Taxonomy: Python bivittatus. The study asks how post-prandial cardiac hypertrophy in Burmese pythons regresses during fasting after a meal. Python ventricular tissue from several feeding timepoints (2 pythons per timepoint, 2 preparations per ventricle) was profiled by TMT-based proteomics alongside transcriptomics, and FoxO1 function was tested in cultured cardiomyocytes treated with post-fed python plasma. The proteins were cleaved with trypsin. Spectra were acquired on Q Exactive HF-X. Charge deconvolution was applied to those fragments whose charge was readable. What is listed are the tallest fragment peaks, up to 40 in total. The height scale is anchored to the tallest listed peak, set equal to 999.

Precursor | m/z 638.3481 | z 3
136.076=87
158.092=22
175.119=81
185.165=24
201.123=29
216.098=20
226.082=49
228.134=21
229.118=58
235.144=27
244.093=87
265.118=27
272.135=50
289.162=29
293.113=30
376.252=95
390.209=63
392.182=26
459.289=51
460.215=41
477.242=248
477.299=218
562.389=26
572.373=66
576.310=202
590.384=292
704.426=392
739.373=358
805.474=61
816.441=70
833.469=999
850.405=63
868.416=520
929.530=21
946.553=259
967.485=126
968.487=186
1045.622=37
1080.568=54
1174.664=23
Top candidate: (tmtpro)-ATLNELVEYVSTNR [very high]
Calculated mass: 1912.0226 Da
Error: -0.1 ppm
Backbone bonds with an ion: 13 of 13
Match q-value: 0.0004
Order taken from the database: none
Assigned peaks: 833.469 b5, 868.416 y7, 704.426 b4, 739.373 y6, 590.384 b3, 946.553 b6, 477.242 y4, 477.299 b2, 576.310 y5, 967.485 y8, 376.252 b1, 244.093 internal-NE, 136.076 Y immonium, 175.119 y1, 816.441 b5-NH3, 572.373 b3-H2O, 390.209 y3, 850.405 y7-H2O, 805.474 a5, 229.118 internal-VE, 1080.568 y9, 459.289 b2-H2O, 272.135 y2-NH3, 226.082 internal-NE-H2O, 460.215 y4-NH3, 1045.622 b7, 293.113 internal-EY, 289.162 y2, 201.123 internal-VE-CO, 265.118 internal-EY-CO, 562.389 a3, 392.182 internal-VEY, 1174.664 b8, 158.092 y1-NH3, 228.134 internal-LN, 929.530 b6-NH3, 216.098 internal-TN